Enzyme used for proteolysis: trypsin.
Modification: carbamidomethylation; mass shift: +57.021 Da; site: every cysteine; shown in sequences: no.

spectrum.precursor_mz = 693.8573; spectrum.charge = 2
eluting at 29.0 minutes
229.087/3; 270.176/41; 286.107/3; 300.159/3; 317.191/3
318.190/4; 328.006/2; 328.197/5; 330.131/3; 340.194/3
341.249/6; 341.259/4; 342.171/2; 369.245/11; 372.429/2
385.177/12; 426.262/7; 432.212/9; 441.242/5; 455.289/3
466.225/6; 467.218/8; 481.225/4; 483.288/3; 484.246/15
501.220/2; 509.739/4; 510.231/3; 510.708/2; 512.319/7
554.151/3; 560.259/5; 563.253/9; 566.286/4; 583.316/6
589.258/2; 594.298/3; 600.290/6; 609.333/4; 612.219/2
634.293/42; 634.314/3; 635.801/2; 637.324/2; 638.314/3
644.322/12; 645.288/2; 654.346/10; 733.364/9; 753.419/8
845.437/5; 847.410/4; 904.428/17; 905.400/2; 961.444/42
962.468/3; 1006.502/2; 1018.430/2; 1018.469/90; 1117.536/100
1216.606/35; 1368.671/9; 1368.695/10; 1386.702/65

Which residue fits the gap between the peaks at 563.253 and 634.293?
They sit 71.040 apart, and that matches alanine (A) (residue mass 71.037).

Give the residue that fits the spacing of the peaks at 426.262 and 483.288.
Spacing 57.026 -> glycine (G), residue mass 57.021.

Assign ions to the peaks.
- 270.18: b3
- 300.16: y3-NH3
- 317.19: y3
- 369.25: b4
- 426.26: b5
- 432.21: y4
- 481.23: y10++
- 483.29: b6
- 501.22: y11-NH3++
- 509.74: y11++
- 563.25: y5
- 600.29: y13-NH3++
- 634.29: y6
- 635.80: y14-NH3++
- 637.32: b8-NH3
- 644.32: y14++
- 654.35: b8
- 733.36: y7
- 753.42: b9
- 847.41: y8
- 904.43: y9
- 961.44: y10
- 1018.47: y11
- 1117.54: y12
- 1216.61: y13
- 1386.70: precursor

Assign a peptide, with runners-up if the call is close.
VAVVGGGNVAMDAAR
Posterior probability: 99%
Other candidates: n/a

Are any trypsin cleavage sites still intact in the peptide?
It has none.